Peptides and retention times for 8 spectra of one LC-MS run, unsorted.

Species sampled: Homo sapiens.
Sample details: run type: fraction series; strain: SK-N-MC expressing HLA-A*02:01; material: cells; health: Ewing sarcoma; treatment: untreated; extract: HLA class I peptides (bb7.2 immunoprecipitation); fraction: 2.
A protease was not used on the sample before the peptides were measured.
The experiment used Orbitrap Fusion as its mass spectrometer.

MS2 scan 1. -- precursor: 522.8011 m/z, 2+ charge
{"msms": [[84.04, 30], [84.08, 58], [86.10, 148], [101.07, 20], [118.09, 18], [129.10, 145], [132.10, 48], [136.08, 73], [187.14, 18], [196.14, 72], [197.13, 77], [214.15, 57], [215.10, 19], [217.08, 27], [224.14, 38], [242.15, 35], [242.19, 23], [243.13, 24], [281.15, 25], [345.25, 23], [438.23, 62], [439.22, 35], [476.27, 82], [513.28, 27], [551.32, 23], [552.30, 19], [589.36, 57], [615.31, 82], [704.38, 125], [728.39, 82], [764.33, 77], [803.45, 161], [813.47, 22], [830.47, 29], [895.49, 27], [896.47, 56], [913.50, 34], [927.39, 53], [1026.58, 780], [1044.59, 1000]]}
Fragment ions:
imm E-H2O	84.04
imm K-NH3	84.08
imm L/I	86.10
a_1	101.07
y_1	132.10
a_2	214.15
b_2-H2O	224.14
b_2	242.15
y_2-H2O	243.13
b_4-H2O	438.23
b_4-NH3	439.22
y_4	476.27
b_5-H2O	551.32
b_5-NH3	552.30
y_5	589.36
y_6	704.38
y_7	803.45
b_8-H2O	895.49
b_8-NH3	896.47
b_8	913.50
p	1044.59
Candidate: QLVDLKSEL
Estimated probability: 99%
Next best: none in contention
Recorded at 66.4 min

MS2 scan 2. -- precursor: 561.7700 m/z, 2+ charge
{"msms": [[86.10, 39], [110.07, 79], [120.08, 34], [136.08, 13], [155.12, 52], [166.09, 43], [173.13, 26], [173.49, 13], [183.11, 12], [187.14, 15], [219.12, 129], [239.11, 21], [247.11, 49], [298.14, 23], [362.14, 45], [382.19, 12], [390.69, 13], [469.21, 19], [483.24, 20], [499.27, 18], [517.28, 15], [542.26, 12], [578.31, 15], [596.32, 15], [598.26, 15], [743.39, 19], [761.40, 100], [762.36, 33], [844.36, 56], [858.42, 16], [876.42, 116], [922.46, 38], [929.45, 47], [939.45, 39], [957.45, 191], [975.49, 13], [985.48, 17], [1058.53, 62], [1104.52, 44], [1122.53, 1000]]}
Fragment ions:
imm L/I	86.10
imm H	110.07
imm F	120.08
y_1	166.09
b_2-CH4SO	183.11
a_2	219.12
b_2	247.11
b_3-CH4SO	298.14
b_3	362.14
int PFH	382.19
int PFHT	483.24
y_4-H2O	499.27
y_4	517.28
b_5-CH4SO	542.26
int PFHTL	596.32
y_6-H2O	743.39
y_6	761.40
b_7	844.36
y_7-H2O	858.42
y_7	876.42
a_8	929.45
b_8-H2O	939.45
b_8	957.45
y_8	975.49
p	1122.53
Candidate: M[+15.9949]VDPFHTLF
Estimated probability: 99%
Next best: none in contention
Recorded at 88.2 min

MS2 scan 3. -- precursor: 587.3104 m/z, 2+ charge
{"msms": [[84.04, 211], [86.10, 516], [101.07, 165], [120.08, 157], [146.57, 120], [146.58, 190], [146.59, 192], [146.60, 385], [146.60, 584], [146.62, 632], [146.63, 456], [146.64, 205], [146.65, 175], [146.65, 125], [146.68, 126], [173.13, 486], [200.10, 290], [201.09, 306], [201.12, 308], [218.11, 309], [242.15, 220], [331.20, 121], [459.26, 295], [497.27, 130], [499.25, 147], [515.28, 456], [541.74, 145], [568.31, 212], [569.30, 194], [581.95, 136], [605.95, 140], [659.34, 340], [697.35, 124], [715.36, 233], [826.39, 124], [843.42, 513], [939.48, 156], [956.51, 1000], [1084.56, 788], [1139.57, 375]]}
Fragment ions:
imm E-H2O	84.04
imm L/I	86.10
imm Q	101.07
a_2	173.13
y_2-H2O	200.10
y_2-NH3	201.09
b_2	201.12
y_2	218.11
int QL	242.15
y_3	331.20
y_4	459.26
b_5-H2O	497.27
int EQLQ	499.25
b_5	515.28
b_6-H2O	568.31
b_6-NH3	569.30
y_6	659.34
b_7-H2O	697.35
b_7	715.36
b_8-NH3	826.39
b_8	843.42
b_9-NH3	939.48
b_9	956.51
b_10	1084.56
Candidate: SLSNLAEQLQA
Estimated probability: 99%
Next best: none in contention
Recorded at 77.7 min

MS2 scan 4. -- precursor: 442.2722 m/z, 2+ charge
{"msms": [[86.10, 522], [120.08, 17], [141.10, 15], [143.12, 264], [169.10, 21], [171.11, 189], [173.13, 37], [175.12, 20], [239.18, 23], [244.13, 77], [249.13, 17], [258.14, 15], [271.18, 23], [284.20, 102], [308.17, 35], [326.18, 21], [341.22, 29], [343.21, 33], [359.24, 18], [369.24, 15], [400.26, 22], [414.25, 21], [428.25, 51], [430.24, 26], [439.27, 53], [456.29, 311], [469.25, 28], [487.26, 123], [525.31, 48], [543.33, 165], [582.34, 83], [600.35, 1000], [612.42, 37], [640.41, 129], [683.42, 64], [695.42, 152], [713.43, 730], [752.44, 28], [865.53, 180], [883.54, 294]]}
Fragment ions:
imm L/I	86.10
int PA-CO	141.10
a_2	143.12
int PA	169.10
b_2	171.11
int LGS	258.14
y_2-NH3	271.18
b_3	284.20
b_4	341.22
y_3	359.24
a_5	400.26
b_5	428.25
y_4-NH3	439.27
y_4	456.29
y_5	543.33
y_6-H2O	582.34
y_6	600.35
y_7-H2O	695.42
y_7	713.43
b_8	752.44
p	883.54
Candidate: GLLGSPARL
Estimated probability: 99%
Next best: none in contention
Recorded at 60.3 min

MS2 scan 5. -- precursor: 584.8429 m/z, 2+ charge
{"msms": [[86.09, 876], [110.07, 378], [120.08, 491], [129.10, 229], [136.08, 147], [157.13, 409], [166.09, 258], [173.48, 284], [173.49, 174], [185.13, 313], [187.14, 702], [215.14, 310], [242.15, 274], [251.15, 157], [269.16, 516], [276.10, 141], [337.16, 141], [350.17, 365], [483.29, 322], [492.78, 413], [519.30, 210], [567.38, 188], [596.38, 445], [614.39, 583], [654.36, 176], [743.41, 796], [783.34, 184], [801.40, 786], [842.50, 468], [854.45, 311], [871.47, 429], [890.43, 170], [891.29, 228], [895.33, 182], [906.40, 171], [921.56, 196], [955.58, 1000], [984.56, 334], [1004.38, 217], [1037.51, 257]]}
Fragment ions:
imm L/I	86.09
imm H	110.07
a_2	157.13
b_2	185.13
int IT-CO	187.14
int IT	215.14
int LQ	242.15
y_2-H2O	251.15
y_2	269.16
int QM[+15.9949]	276.10
y_4	483.29
y_8²⁺	492.78
b_9²⁺	519.30
y_5	596.38
y_6	743.41
y_7-NH3	854.45
y_7	871.47
y_8	984.56
Candidate: ALLQM[+15.9949]ITIHL
Estimated probability: 99%
Next best: none in contention
Recorded at 88.8 min

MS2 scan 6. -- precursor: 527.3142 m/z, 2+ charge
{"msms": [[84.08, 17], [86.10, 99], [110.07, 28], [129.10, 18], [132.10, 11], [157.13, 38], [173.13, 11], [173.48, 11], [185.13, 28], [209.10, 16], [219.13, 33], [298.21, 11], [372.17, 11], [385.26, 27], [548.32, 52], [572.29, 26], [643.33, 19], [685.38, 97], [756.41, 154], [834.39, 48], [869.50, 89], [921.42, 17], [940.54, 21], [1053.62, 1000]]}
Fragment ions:
imm L/I	86.10
imm H	110.07
y_1	132.10
a_2	157.13
b_2	185.13
b_3	298.21
int AHY	372.17
y_3	385.26
y_4	548.32
y_5	685.38
y_6	756.41
y_7	869.50
p	1053.62
Candidate: ALIAHYPRI
Estimated probability: 98%
Next best: none in contention
Recorded at 53.3 min

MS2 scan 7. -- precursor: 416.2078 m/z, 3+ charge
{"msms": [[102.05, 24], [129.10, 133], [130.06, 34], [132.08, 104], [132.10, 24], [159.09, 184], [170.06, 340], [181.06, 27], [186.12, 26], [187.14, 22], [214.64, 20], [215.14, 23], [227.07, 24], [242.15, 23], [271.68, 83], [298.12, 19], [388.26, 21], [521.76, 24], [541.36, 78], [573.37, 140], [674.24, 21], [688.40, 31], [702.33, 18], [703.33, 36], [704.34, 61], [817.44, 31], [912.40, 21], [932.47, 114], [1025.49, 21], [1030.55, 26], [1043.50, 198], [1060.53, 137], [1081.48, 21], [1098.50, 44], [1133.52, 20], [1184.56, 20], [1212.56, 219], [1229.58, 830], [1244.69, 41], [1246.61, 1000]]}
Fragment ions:
imm E	102.05
y_1	132.10
imm W	159.09
y_2-H2O	242.15
b_2-NH3	298.12
y_3	388.26
y_9-H2O²⁺	521.76
y_5	573.37
b_5	674.24
y_6	688.40
y_7	817.44
y_8	932.47
y_9-NH3	1043.50
y_9	1060.53
p	1246.61
Candidate: WQDEDGKKQL
Estimated probability: 99%
Next best: none in contention
Recorded at 26.4 min

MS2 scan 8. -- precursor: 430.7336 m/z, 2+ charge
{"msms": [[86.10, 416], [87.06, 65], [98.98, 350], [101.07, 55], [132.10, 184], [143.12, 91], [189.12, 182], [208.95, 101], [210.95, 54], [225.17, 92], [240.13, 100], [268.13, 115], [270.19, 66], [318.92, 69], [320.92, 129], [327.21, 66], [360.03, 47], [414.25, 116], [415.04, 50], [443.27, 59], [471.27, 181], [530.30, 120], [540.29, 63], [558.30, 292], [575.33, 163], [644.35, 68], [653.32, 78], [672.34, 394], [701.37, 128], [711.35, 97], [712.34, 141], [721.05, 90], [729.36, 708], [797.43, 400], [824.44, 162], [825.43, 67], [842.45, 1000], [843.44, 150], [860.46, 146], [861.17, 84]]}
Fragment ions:
imm L/I	86.10
imm N	87.06
y_1	132.10
y_2	189.12
b_2	270.19
b_3	327.21
b_4	414.25
a_5	443.27
b_5	471.27
a_6	530.30
b_6-H2O	540.29
b_6	558.30
a_7	644.35
b_7	672.34
a_8	701.37
b_8-H2O	711.35
b_8-NH3	712.34
b_8	729.36
p	860.46
Candidate: RLGSGSNGL
Estimated probability: 99%
Next best: none in contention
Recorded at 30.0 min